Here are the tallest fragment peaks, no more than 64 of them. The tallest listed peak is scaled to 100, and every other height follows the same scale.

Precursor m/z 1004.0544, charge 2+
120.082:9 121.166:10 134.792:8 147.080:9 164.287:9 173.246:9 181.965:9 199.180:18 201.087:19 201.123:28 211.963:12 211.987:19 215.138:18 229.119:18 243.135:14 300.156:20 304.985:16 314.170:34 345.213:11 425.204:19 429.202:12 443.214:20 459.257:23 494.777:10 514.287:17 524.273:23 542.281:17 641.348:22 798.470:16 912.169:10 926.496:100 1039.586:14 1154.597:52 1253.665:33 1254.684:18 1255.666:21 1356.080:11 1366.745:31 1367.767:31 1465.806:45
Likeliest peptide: none found

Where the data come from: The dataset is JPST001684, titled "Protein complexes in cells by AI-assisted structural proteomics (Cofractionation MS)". organism=Bacillus subtilis subsp. subtilis str. 168. Protein digestion was performed with trypsin. For these measurements the instrument was Q Exactive.